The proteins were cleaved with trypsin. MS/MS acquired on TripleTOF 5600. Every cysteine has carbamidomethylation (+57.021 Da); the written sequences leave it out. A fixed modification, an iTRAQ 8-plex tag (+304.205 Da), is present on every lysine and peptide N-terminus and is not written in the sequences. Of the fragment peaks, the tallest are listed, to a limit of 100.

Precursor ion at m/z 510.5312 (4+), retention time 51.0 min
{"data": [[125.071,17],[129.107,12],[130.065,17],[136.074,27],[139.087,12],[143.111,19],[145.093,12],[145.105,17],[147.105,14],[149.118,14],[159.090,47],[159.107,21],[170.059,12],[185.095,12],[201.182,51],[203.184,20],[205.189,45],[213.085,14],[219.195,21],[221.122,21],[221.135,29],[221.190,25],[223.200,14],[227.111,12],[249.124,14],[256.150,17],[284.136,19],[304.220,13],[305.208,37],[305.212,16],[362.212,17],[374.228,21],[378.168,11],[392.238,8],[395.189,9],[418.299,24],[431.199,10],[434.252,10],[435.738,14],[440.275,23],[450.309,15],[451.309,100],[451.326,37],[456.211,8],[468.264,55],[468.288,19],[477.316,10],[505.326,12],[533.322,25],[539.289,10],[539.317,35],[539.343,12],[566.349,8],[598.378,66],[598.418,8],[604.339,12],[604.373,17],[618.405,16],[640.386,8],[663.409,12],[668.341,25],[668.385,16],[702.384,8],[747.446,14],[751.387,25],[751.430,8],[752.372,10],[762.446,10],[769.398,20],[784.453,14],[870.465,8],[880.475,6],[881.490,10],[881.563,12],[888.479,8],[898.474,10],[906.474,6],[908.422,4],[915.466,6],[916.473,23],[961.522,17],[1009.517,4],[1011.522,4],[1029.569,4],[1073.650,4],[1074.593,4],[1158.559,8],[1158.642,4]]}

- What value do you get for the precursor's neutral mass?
  The calculation (m/z − 1.00728) × 4 returns 2038.096 Da.

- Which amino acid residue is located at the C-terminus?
  Lysine (K).

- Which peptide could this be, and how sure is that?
  - YAETFLEPWFK [99%]

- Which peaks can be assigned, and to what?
  imm. Y (136.074), imm. W (159.090), cleaved tag (305.212), int. ETF (378.168), a1 (440.275), y1 (451.326), b2 (539.317), y2 (598.378), b4-H2O (751.387), b4 (769.398), y3 (784.453), a5 (888.479), b5-H2O (898.474), b5 (916.473), b6 (1029.569)